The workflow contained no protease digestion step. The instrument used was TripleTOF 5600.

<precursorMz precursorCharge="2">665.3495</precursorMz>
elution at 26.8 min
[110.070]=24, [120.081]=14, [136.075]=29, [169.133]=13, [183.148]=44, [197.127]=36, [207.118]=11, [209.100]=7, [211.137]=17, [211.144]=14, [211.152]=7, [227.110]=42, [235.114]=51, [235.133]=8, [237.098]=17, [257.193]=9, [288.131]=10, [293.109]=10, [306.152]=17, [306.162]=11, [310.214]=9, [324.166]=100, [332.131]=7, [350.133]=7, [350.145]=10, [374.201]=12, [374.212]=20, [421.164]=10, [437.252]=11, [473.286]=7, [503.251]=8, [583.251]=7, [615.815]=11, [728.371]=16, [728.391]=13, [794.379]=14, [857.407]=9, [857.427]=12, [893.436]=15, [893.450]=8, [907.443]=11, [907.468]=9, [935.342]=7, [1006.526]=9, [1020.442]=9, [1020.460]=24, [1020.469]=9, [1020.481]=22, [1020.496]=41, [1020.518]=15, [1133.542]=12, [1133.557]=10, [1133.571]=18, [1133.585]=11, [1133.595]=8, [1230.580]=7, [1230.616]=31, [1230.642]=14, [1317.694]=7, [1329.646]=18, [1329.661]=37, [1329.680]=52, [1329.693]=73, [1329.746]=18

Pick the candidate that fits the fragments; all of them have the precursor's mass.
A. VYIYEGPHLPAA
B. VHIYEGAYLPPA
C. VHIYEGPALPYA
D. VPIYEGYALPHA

Answer: D, VPIYEGYALPHA.

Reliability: confident, 99%
Peak annotations: 227.11 -> y2, 324.17 -> y3, 437.25 -> y4, 728.37 -> y7, 857.41 -> y8, 1020.48 -> y9, 1133.56 -> y10, 1230.62 -> y11, 615.82 -> y11++, 197.13 -> b2, 310.21 -> b3, 473.29 -> b4, 893.44 -> b8, 1006.53 -> b9, 209.10 -> y2-H2O, 306.15 -> y3-H2O, 169.13 -> a2, 1329.68 -> prec, 350.13 -> int. YEG, 374.21 -> int. PIY, 503.25 -> int. PIYE, 110.07 -> imm. H, 136.08 -> imm. Y